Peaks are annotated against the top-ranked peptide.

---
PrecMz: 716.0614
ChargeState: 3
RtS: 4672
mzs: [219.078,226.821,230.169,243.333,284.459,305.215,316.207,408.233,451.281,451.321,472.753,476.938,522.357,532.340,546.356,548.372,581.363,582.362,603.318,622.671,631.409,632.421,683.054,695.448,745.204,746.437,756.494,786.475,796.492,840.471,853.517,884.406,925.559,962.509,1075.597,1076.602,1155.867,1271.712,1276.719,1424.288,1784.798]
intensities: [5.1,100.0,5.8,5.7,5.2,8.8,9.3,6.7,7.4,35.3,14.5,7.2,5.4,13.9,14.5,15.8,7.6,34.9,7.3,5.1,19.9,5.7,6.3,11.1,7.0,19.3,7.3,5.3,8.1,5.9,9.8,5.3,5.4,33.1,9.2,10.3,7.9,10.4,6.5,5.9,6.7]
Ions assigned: 305.215 is cleaved tag, 451.321 is y1, 532.340 is b2, 582.362 is y2, 631.409 is b3, 695.448 is y3, 746.437 is b4, 796.492 is y4, 853.517 is y5, 962.509 is b6, 1075.597 is b7, 1076.602 is b7 isotope
Best hit: [TMTpro]-NLVDSEIM[Oxidation]AGTLMK[TMTpro] (prob. 99%)
Modified residues: a TMTpro tag on the N-terminus, oxidation on M8 and a TMTpro tag on K14
Molecular formula: C80[13C]14H162N18[15N]4O29S2
Mass error: -2.2 ppm
Share of listed intensity explained: 41%
Bonds covered: 10 of 13
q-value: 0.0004
Taxon: Bdellovibrio bacteriovorus
Observed mass: 2145.162 Da
Residues whose order the peaks leave open: N1-L2, S5-E6, M8-A9

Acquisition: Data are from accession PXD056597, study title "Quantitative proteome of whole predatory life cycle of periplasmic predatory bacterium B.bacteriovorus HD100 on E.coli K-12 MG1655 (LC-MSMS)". Sample organism: Bdellovibrio bacteriovorus HD100. Sample details: strain: HD100 and K-12 MG1655; material: cell pellet; genotype: wild type; medium: Ca/HEPES buffer. Digestion enzyme: trypsin. Acquisition was done on Orbitrap Fusion Lumos.